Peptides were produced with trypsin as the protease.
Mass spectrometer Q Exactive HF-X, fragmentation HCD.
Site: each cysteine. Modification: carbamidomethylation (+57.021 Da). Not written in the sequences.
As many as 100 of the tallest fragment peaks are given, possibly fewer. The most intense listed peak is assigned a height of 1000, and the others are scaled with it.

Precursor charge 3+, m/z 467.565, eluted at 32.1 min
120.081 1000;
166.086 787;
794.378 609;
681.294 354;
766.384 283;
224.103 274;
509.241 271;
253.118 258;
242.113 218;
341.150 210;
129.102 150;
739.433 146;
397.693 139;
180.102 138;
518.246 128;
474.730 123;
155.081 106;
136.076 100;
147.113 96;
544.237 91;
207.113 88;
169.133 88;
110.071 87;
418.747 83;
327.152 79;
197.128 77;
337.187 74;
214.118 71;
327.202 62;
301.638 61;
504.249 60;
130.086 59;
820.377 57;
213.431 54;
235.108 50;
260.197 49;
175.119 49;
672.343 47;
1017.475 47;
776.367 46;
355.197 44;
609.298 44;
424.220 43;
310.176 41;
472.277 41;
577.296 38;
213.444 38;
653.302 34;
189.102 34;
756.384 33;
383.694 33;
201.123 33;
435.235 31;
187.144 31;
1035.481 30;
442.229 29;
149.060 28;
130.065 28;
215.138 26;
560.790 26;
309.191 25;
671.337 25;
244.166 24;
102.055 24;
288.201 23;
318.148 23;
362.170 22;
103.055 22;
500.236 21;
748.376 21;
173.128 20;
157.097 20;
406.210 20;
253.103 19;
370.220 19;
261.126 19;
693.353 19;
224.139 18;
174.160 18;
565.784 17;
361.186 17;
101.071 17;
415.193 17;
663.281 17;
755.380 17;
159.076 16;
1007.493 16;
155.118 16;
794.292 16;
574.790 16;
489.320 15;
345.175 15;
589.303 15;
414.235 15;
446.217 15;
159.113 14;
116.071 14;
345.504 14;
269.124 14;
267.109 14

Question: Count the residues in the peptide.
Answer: It contains 12 residues.

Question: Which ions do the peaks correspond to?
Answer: 166.086 [y1 +F], 253.118 [y2 +S], 415.193 [b3 +ERE], 544.237 [b4 +E], 681.294 [b5 +H], 341.150 [b5(2+)], 794.378 [b6 +L], 397.693 [b6(2+)], 446.217 [b7(2+) +P], 474.730 [b8(2+) +G], 1035.481 [b9 +S], 518.246 [b9(2+)], 574.790 [b10(2+) +L], 235.108 [y2-18], 589.303 [y6-18], 269.124 [b2-17], 663.281 [b5-18], 776.367 [b6-18], 1017.475 [b9-18], 509.241 [b9-18(2+)], 565.784 [b10-18(2+)], 609.298 [b11-18(2+)], 102.055 [a1], 653.302 [a5], 766.384 [a6], 1007.493 [a9], 155.081 [int(PG)], 173.128 [int(SL-28)], 201.123 [int(SL)], 224.103 [int(PGS-18)], 242.113 [int(PGS)], 267.109 [int(EH)], 345.175 [int(GSLS)], 355.197 [int(LPGS)], 442.229 [int(PGSLS)], 110.071 [imm. H], 120.081 [imm. F]

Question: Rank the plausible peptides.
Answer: EREEHLPGSLSF
Posterior probability: 0.99